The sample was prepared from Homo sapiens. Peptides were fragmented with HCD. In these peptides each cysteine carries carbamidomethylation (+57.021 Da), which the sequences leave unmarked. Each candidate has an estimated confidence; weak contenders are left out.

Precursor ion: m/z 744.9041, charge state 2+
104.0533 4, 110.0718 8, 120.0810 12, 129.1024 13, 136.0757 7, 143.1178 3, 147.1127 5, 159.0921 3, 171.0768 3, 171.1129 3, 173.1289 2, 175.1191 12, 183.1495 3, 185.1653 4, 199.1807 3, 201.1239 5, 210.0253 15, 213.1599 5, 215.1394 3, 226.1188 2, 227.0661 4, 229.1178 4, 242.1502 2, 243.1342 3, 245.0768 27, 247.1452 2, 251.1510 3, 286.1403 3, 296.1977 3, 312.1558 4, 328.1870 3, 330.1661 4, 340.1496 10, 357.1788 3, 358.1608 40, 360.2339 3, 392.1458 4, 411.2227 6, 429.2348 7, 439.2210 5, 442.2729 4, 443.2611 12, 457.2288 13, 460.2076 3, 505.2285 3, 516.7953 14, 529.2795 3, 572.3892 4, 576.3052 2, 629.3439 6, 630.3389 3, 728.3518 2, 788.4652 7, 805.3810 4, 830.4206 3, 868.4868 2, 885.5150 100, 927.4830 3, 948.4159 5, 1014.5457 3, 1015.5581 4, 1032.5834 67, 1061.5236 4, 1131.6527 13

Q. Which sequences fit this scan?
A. EDLVFPSEIVGKR
Probability: 0.99

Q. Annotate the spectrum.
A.
imm(F)	120.0810
y1	175.1191
int. LV-CO	185.1653
int. DL-CO	201.1239
int. LV	213.1599
int. EI-CO	215.1394
b2-H2O	227.0661
int. DL	229.1178
int. EI	243.1342
b2	245.0768
int. VF	247.1452
int. DLV	328.1870
a3	330.1661
b3-H2O	340.1496
b3	358.1608
y3	360.2339
a4	429.2348
b4-H2O	439.2210
y4-NH3	442.2729
y8++	443.2611
b4	457.2288
y9++	516.7953
y5	572.3892
y7	788.4652
y8-NH3	868.4868
y8	885.5150
y9-NH3	1015.5581
y9	1032.5834
y10	1131.6527